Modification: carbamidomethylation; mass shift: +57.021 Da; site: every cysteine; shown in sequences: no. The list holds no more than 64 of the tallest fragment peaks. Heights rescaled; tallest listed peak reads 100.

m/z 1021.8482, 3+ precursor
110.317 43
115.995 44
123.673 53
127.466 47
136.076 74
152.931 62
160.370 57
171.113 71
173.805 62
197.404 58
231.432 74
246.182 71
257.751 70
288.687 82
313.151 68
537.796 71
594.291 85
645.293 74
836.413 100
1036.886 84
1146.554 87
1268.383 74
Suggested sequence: DLDHIIEFYGTSAPTNIAAIFENGEVVK
P(correct): 0.60
Other possibilities: -
Measured neutral mass: 3062.523 Da
Peak assignments:
- y2+, 246.182
- b5+, 594.291
- b7+, 836.413
- b9+, 1146.554
- int. PTN, 313.151
- imm. Y, 136.076

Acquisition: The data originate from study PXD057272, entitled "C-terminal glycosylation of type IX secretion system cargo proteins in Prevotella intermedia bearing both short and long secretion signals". The sample was taken from Prevotella intermedia ATCC 25611 = DSM 20706. Digestion protease: trypsin. Acquisition instrument: Orbitrap Fusion Lumos.